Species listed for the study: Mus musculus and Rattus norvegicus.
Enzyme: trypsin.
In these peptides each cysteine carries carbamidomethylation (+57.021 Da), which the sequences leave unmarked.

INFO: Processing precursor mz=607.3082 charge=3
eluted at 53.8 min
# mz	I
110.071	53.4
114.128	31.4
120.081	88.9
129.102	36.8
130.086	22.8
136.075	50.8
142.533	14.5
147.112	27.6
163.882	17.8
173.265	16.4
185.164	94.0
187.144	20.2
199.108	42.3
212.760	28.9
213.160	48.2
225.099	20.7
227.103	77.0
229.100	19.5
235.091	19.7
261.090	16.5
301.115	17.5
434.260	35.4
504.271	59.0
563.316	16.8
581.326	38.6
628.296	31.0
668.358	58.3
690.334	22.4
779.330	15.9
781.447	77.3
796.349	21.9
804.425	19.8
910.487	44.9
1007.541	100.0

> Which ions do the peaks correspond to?
120.081 F immonium | 129.102 y1-H2O | 130.086 y1-NH3 | 147.112 y1 | 185.164 a2 | 199.108 PE-CO internal | 213.160 b2 | 227.103 PE internal | 301.115 DAN internal | 434.260 y4 | 504.271 y9 2+ | 563.316 y5-H2O | 581.326 y5 | 628.296 b6 | 668.358 y6 | 781.447 y7 | 796.349 b8-NH3 | 910.487 y8 | 1007.541 y9

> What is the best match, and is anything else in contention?
VLDANDNAPEISFSTVK
Estimated confidence: high

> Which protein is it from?
MKIAA1400 protein (Pcdh10, Q80TE2, Mus musculus), residues 406 to 422; it is shared, with other genes numbering 2.

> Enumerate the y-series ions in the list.
y1, y4, y5, y6, y7, y8 and y9.

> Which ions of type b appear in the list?
b2 and b6.